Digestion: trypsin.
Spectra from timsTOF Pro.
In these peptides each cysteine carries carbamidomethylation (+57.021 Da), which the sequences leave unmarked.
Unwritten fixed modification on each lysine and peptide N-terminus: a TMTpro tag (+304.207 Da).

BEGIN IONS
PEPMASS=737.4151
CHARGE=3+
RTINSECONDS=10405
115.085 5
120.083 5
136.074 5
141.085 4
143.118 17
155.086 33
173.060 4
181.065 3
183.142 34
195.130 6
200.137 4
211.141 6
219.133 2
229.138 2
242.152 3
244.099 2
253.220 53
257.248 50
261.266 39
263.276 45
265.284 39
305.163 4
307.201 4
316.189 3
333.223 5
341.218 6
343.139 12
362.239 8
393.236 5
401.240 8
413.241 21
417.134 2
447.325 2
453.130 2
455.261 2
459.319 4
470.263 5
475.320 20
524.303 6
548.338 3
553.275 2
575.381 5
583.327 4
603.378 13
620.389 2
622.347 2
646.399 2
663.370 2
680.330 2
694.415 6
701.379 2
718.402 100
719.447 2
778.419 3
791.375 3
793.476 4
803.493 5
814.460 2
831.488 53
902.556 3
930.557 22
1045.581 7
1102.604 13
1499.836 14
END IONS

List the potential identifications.
GLQDLVN(+0.98)GLGNLQLGPPLS
Match confidence: high, 99%
Next best: none in contention

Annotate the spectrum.
219.133  y2
316.189  y3
413.241  y4
470.263  y5
362.239  b1
475.320  b2
603.378  b3
718.402  b4
831.488  b5
930.557  b6
1045.581  b7
1102.604  b8
1499.836  b12
701.379  b4-NH3
814.460  b5-NH3
447.325  a2
575.381  a3
803.493  a5
902.556  a6

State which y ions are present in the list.
y2, y3, y4 and y5.